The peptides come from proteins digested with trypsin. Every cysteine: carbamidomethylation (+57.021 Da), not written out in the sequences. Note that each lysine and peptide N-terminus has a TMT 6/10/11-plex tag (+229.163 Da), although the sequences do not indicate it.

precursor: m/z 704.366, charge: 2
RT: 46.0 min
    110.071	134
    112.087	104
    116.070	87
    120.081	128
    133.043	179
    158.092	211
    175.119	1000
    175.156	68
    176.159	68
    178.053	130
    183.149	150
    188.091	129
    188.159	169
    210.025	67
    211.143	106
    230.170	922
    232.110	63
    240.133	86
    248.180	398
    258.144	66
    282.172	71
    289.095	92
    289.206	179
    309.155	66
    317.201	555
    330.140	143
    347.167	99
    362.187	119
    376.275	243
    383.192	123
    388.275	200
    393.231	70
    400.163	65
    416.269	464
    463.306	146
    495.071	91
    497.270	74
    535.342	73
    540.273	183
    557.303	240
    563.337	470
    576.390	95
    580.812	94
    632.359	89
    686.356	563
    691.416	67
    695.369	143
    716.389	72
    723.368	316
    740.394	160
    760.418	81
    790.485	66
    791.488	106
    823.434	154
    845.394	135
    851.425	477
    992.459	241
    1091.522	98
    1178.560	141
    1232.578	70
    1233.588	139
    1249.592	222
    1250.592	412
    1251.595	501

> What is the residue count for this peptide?
10 residues.

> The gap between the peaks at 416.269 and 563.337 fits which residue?
The gap equals 147.068 and corresponds to phenylalanine (F), which has a residue mass of 147.068.

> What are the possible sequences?
1. SVFCQPLGDR (confidence 0.99)

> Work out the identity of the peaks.
175.119 -> y1, 347.167 -> y3, 557.303 -> y5, 845.394 -> y7, 992.459 -> y8, 1091.522 -> y9, 317.201 -> b1, 416.269 -> b2, 563.337 -> b3, 723.368 -> b4, 851.425 -> b5, 158.092 -> y1-NH3, 330.140 -> y3-NH3, 540.273 -> y5-NH3, 289.206 -> a1, 388.275 -> a2, 535.342 -> a3, 695.369 -> a4, 823.434 -> a5, 183.149 -> int PL-CO, 211.143 -> int PL, 289.095 -> int CQ, 383.192 -> int PLGD, 112.087 -> imm. R-NH3, 120.081 -> imm. F, 133.043 -> imm. C(cam), 230.170 -> whole tag

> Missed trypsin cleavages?
Missed cleavages: none.

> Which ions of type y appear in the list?
y1, y3, y5, y7, y8 and y9.